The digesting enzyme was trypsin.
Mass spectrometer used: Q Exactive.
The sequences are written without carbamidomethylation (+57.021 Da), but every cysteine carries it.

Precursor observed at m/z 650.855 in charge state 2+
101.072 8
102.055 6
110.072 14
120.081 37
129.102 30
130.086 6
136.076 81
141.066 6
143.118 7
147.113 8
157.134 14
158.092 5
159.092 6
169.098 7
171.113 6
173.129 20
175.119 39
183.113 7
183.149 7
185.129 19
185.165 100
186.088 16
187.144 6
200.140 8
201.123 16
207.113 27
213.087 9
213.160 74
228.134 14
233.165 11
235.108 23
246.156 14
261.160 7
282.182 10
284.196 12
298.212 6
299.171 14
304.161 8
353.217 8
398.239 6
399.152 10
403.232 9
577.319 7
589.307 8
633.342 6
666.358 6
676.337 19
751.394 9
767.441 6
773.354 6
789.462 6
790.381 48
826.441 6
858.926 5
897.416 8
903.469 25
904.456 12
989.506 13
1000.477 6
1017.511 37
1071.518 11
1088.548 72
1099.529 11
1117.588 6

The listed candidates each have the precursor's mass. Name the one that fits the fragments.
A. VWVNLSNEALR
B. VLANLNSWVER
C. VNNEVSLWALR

The peptide is VLANLNSWVER (B). Matched b and y ion counts: 1 for A, 12 for B and 1 for C.

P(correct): 99%
Ions assigned: a_2 at 185.165, b_2 at 213.160, y_9 at 1088.548, y_6 at 790.381, y_1 at 175.119, y_8 at 1017.511, y_7 at 903.469, y_5 at 676.337, LA internal at 185.129, AN internal at 186.088, NL internal at 228.134, LA-CO internal at 157.134, LAN internal at 299.171, b_3 at 284.196, y_9-NH3 at 1071.518, y_3 at 403.232, NL-CO internal at 200.140, y_2 at 304.161, y_4 at 589.307, imm W at 159.092, imm E at 102.055, y_6-NH3 at 773.354, b_4 at 398.239, y_8-NH3 at 1000.477, y_1-NH3 at 158.092